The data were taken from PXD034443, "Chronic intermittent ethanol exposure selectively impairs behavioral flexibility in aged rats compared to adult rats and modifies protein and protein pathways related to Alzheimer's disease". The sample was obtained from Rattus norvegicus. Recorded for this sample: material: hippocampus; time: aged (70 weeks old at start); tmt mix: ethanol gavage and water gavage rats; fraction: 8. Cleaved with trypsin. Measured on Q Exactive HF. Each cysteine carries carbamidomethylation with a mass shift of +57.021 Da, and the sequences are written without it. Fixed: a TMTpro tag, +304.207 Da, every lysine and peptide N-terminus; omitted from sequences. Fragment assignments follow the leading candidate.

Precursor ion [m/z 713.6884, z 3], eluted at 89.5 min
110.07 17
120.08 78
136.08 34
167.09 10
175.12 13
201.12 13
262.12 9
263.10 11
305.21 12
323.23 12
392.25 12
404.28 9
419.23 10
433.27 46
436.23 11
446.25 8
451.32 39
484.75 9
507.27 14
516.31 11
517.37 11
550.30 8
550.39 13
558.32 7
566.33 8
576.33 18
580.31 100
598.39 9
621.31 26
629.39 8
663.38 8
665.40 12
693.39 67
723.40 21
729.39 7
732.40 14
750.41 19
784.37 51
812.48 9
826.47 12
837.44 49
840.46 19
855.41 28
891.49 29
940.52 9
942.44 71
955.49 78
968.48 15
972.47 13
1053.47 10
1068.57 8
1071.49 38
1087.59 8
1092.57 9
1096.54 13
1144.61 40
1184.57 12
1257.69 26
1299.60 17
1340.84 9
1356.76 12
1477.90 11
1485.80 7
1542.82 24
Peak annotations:
y(1)	175.12
y(3)	436.23
y(4)	507.27
y(5)	621.31
y(6)	784.37
y(7)	855.41
y(8)	942.44
y(9)	1071.49
y(10)	1184.57
y(11)	1299.60
b(1)	433.27
b(2)	580.31
b(3)	693.39
b(4)	840.46
b(5)	955.49
b(6)	1068.57
y(9)-H2O	1053.47
b(2)-CH4SO	516.31
b(3)-CH4SO	629.39
b(5)-CH4SO	891.49
a(3)	665.40
int FN	262.12
int FD	263.10
F immonium	120.08
Y immonium	136.08
whole tag	305.21
Best candidate: QM[Oxidation]LFDLESAYNAFNR (confidence 99%)
Modified residues: oxidation on M2
Monoisotopic mass: 2138.0427 Da
Mass error: +0.3 ppm
Explained intensity: 60%
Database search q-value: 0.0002
Precursor neutral mass: 2138.043 Da
Order taken from the database: F13-N14